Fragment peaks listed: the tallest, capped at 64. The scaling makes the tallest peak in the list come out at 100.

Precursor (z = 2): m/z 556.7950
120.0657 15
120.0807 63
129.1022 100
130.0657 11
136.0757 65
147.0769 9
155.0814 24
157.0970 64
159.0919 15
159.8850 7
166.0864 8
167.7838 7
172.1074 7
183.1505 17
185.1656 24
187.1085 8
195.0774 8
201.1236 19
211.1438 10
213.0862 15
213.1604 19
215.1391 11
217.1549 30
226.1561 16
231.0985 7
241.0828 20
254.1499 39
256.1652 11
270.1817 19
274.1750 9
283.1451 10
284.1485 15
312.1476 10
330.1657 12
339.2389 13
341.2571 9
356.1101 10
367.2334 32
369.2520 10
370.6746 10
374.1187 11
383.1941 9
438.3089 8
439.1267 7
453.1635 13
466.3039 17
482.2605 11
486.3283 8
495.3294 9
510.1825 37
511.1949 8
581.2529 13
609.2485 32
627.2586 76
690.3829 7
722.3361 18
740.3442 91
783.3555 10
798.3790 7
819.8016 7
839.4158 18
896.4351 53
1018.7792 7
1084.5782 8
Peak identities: 217.1549 y2, 274.1750 y3, 486.3283 y5, 374.1187 b3, 627.2586 b6, 740.3442 b7, 839.4158 b8, 896.4351 b9, 256.1652 y3-H2O, 241.0828 b2-H2O, 356.1101 b3-H2O, 453.1635 b4-H2O, 510.1825 b5-H2O, 609.2485 b6-H2O, 722.3361 b7-H2O, 231.0985 a2, 254.1499 PGV internal, 270.1817 GVL internal, 367.2334 PGVL internal, 369.2520 GVLV internal, 466.3039 PGVLV internal
Assignment: EEDPGVLVGVV
Confidence in the match: almost certain
Mods: none
Precursor error: -0.6 ppm
Intensity explained: 43%
Neutral mass: 1111.575 Da
Peptide ends: one end was not made by the enzyme

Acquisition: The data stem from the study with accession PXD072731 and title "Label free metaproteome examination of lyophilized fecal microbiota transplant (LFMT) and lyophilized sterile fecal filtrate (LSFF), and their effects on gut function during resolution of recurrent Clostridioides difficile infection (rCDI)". The material is from Homo sapiens. Digested with trypsin. MS2 spectra: HCD, acquired on Orbitrap Exploris 480.